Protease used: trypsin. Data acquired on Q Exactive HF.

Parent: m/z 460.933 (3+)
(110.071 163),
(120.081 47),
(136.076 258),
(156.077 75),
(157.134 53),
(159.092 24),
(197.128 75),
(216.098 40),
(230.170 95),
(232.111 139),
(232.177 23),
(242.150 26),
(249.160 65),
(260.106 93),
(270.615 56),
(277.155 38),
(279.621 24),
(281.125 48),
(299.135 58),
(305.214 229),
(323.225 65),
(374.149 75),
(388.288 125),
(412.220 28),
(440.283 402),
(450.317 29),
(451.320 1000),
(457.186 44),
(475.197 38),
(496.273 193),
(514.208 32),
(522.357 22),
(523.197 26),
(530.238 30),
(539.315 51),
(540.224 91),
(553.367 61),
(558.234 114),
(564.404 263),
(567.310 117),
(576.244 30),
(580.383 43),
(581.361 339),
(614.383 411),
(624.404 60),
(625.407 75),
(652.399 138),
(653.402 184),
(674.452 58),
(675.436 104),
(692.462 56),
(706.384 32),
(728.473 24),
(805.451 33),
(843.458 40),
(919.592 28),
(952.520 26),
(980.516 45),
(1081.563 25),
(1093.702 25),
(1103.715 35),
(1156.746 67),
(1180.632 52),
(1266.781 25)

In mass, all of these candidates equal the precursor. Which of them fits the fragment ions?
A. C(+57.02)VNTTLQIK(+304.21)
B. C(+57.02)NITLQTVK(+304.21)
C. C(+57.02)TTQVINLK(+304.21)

C(+57.02)VNTTLQIK(+304.21), listed as A. The counts of b and y ions that match are 7 for A, 1 for B and 2 for C.

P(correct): 0.99
Peak annotations:
| m/z | ion |
|---|---|
| 232.111 | a2 |
| 260.106 | b2 |
| 305.214 | cleaved tag |
| 374.149 | b3 |
| 451.320 | y1 |
| 457.186 | b4-H2O |
| 475.197 | b4 |
| 558.234 | b5-H2O |
| 564.404 | y2 |
| 576.244 | b5 |
| 674.452 | y3-H2O |
| 675.436 | y3-NH3 |
| 692.462 | y3 |